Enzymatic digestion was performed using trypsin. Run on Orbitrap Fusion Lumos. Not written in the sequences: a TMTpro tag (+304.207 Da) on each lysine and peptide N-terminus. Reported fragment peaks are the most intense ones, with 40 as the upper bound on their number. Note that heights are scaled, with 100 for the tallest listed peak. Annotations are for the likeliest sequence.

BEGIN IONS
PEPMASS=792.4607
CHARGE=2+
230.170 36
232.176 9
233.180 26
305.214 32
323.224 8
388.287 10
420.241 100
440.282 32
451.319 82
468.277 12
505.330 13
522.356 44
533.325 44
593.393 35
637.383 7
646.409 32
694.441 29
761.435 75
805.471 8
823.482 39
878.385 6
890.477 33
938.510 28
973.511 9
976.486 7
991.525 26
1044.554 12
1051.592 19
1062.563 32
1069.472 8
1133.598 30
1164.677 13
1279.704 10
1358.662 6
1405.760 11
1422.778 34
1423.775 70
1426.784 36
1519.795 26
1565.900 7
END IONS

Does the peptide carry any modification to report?
No reportable modification.

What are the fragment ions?
420.24 b1, 451.32 y1, 761.44 b4, 533.33 b2, 522.36 y2, 823.48 y5, 593.39 y3, 890.48 b5, 1062.56 b7, 305.21 cleaved tag, 646.41 b3, 1133.60 b8, 694.44 y4, 938.51 y6, 991.53 b6, 1051.59 y7, 505.33 a2, 1164.68 y8, 1044.55 b7-H2O, 973.51 b6-H2O, 805.47 y5-H2O

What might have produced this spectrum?
- DILDETAAK 99%

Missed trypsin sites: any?
There are none.

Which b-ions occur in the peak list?
b1, b2, b3, b4, b5, b6, b7 and b8.

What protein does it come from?
Immunity-related GTPase family M protein 2 (Irgm2, A0A140LIF8), residues 371 to 379 (shared; other genes: 1).